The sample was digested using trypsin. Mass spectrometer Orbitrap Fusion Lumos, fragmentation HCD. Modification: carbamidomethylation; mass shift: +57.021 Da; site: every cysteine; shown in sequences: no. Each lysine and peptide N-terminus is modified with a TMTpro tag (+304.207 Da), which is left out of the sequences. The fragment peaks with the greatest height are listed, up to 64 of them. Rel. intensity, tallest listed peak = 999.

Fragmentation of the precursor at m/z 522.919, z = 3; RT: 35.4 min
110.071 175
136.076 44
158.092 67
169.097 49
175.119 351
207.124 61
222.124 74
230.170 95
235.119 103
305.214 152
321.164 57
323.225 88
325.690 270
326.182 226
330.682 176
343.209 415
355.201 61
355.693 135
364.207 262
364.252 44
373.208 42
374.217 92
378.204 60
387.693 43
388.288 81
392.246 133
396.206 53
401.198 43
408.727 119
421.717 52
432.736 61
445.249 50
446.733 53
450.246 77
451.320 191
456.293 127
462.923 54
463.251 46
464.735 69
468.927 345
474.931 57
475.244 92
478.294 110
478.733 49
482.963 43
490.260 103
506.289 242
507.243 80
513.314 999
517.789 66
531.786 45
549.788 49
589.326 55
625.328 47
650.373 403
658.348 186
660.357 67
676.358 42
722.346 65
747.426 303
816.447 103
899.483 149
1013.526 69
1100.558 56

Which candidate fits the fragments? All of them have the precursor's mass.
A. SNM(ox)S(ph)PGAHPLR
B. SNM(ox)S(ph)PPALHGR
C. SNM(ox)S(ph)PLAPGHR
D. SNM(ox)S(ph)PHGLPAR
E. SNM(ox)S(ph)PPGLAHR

D. Per candidate, the matched b and y ions number 7 for A, 7 for B, 7 for C, 10 for D and 7 for E.

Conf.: confident
Peak labels:
175.119: y1
343.209: y3
456.293: y4
513.314: y5
650.373: y6
325.690: y6^2
747.426: y7
374.217: y7^2
392.246: b1
506.289: b2
158.092: y1-17
326.182: y3-17
816.447: y8-98
408.727: y8-98^2
589.326: b3-64
722.346: b4-98
478.733: b6-98^2
507.243: b7-98^2
364.252: a1
478.294: a2
625.328: a3
490.260: p-98^3
169.097: PA internal
207.124: PH-28 internal
235.119: PH internal
110.071: H immonium
305.214: whole tag